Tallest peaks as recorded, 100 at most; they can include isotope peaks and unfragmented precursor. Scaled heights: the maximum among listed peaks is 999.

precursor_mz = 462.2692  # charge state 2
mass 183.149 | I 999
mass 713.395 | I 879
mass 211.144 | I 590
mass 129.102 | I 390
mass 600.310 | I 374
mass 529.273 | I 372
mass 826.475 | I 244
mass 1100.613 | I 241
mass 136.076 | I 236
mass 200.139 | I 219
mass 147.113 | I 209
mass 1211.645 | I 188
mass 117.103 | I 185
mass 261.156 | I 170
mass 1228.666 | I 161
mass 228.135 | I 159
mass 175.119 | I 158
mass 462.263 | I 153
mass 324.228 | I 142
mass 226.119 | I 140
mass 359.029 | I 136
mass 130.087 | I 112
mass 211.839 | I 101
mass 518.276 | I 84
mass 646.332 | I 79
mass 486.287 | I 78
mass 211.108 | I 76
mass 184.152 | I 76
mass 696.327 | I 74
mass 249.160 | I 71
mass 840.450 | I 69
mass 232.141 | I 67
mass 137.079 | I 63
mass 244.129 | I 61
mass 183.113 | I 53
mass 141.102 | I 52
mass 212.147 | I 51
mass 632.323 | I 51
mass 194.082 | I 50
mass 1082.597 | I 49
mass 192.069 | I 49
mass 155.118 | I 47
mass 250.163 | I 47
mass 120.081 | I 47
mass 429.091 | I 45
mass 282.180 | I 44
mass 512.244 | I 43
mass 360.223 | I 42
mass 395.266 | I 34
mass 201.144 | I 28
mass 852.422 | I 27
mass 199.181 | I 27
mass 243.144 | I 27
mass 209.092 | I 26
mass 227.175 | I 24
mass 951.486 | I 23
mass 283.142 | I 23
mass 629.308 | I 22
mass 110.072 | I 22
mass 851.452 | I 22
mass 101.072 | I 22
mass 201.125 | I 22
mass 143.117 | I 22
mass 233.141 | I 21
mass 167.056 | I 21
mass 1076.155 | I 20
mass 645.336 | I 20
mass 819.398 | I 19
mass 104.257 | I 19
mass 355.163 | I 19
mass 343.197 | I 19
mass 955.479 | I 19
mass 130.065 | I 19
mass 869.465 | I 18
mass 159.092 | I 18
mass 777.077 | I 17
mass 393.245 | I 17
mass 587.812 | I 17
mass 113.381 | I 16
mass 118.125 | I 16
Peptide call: PLLAPQER - very high
PTMs: none
Formula: C41H70N12O12
Theoretical neutral mass: 922.5236 Da
Error: +0.3 ppm
Matched intensity: 49%
Backbone bonds with an ion: 5 of 7
Stretches of unproven order: P5-E7
Fragment ions: 101.07 Q immonium | 175.12 y1 | 183.15 a2 | 184.15 a2 13C | 199.18 internal-LL-CO | 211.14 b2 | 212.15 b2 13C | 226.12 internal-PQ | 227.18 internal-LL | 282.18 internal-LAP | 324.23 b3 | 355.16 internal-PQE | 395.27 b4 | 512.24 y4-NH3 | 529.27 y4 | 600.31 y5 | 713.40 y6 | 826.48 y7

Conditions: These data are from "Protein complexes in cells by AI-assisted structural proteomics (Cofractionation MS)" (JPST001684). The biological material was derived from Bacillus subtilis subsp. subtilis str. 168. Proteins were proteolysed with trypsin. What were the spectra measured on? Q Exactive.